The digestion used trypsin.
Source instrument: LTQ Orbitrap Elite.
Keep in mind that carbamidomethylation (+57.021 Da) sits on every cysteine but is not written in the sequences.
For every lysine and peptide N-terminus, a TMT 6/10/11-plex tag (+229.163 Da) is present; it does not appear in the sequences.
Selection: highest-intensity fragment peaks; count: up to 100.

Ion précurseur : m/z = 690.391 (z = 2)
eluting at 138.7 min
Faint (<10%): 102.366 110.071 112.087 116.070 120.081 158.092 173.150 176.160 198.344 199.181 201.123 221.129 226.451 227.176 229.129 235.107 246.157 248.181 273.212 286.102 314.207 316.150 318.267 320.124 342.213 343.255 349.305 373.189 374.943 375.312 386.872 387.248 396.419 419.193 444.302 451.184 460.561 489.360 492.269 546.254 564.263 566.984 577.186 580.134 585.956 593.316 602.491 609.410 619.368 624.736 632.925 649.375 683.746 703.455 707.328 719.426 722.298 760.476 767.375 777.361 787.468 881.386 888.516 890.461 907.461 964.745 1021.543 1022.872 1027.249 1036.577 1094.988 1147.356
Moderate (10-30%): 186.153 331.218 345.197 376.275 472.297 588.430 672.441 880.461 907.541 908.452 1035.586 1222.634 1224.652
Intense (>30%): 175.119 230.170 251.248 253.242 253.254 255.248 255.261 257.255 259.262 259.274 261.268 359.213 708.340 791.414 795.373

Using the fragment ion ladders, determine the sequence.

Precursor: m/z 690.391; charge: 2+; neutral mass: 1378.767 Da.

The y series is read from the C-terminus and starts from water plus a proton (19.018):
y1 175.119: +156.101 = R
y2 246.157: +71.038 = A
y 672.441: +426.284 = residues not identified by this step
y 787.468: +115.027 = D
y 888.516: +101.048 = T
y 1035.586: +147.070 = F
Subtracting the last y ion from MH+: 344.19 = D with the terminal +229.16

From the N-terminus, the b series, with one proton (1.007) as its origin:
b1 345.197: +344.190 = D with the terminal +229.16
b2 492.269: +147.072 = F
b3 593.316: +101.047 = T
b4 708.340: +115.024 = D
b5 795.373: +87.033 = S
b6 908.452: +113.079 = L/I
b7 1021.543: +113.091 = L/I
From the final b ion to the full peptide (MH+, water subtracted): 340.22 = residues not identified by this step

Between the cleavages of b 1021.543 and y 246.157, by the precursor mass: 113.08 = L/I

We match the spectrum to DFTDSLILAR, calculated mass 1378.766 Da. Caveat: nothing in these steps tells L from I.

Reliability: 0.98
Interpreted peaks:
ion	m/z
immonium R-17	112.09
immonium F	120.08
y1-17	158.09
y1	175.12
y2-17	229.13
whole tag	230.17
y2	246.16
int SLI	314.21
int DSL	316.15
y3-17	342.21
b1	345.20
int FTDS	451.18
b2	492.27
b3	593.32
y6	672.44
b4	708.34
a5	767.38
b5-18	777.36
y7	787.47
b5	795.37
a6	880.46
y8	888.52
b6	908.45
b7	1021.54
y9	1035.59